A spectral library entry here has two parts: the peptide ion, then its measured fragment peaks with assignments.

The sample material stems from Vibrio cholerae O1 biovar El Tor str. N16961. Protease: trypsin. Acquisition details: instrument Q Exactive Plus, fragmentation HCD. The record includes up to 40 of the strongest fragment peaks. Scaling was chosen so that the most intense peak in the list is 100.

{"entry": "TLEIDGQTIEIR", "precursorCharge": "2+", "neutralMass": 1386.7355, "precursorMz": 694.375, "data": {"187.144": [100, "a2"], "215.139": [68, "b2"], "244.165": 59, "931.484": [58, "y8"], "816.457": [41, "y7"], "129.102": 37, "1173.611": [37, "y10"], "1044.568": [33, "y9"], "344.181": [31, "b3"], "120.081": 31, "136.076": 24, "147.113": 24, "197.128": [21, "b2-H2O"], "214.155": 20, "175.119": [20, "y1"], "101.071": [18, "imm. Q"], "200.103": 17, "631.377": [16, "y5"], "104.053": 16, "288.202": [15, "y2"], "649.428": 14, "750.315": 13, "130.086": 12, "242.150": 11, "1025.544": 11, "731.423": 11, "685.859": [10, "p-NH3²⁺"], "619.277": 10, "226.119": 9, "417.247": [9, "y3"], "224.139": 9, "196.144": 9, "439.201": 9, "243.133": [9, "internal LE"], "274.119": 9, "602.273": 8, "605.317": 8, "226.155": 8, "1155.599": [8, "y10-H2O"], "110.071": 8}}
Chance of being right: 99%

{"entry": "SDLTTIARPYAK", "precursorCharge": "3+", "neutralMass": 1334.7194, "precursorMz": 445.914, "data": {"387.713": 100, "129.102": [54, "y1-H2O"], "175.119": 41, "656.344": 38, "706.390": 31, "614.360": 29, "705.402": [28, "y6"], "189.086": 26, "157.060": 25, "171.149": 23, "147.112": [22, "y1"], "818.485": [21, "y7"], "919.532": [19, "y8"], "136.075": [19, "imm. Y"], "130.086": [18, "y1-NH3"], "187.143": 17, "203.066": [16, "b2"], "510.792": [15, "y9²⁺"], "175.071": [15, "a2"], "436.717": 14, "715.337": 13, "217.081": 12, "460.270": [12, "y8²⁺"], "144.065": 12, "249.159": 12, "115.086": 11, "215.139": 11, "120.081": 11, "143.081": 10, "115.050": 10, "436.223": 10, "201.123": [9, "y2-NH3"], "599.323": 9, "246.180": 9, "1020.581": [9, "y9"], "403.229": 9, "143.118": 9, "600.313": 8, "514.236": 8, "110.071": 8}}
Chance of being right: 99%

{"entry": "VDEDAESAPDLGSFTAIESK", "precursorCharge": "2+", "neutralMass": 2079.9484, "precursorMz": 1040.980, "data": {"1264.636": [100, "y12"], "1422.708": [22, "y14"], "1335.673": [17, "y13"], "939.474": [15, "y9"], "649.427": 13, "431.149": 12, "1052.557": [12, "y10"], "360.111": 11, "648.353": [8, "y6"], "316.121": 8, "560.180": 8, "599.224": 8, "245.082": 7, "547.306": [7, "y5"], "234.151": 7, "459.170": [6, "b4"], "345.184": 6, "476.269": [6, "y4"], "902.459": 6, "363.194": 6, "700.231": 6, "1246.624": [6, "y12-H2O"], "1551.750": [5, "y15"], "817.318": [5, "b8"], "670.261": 5, "1031.496": 5, "789.377": 5, "530.208": [5, "b5"], "795.423": [5, "y7"], "799.307": [5, "b8-H2O"], "882.459": [4, "y8"], "659.245": [4, "b6"], "215.108": 4, "771.366": 4, "1167.577": [4, "y11"], "201.092": 4, "728.267": [4, "b7-H2O"], "746.279": [4, "b7"], "484.213": 4, "382.179": 4}}
Chance of being right: 99%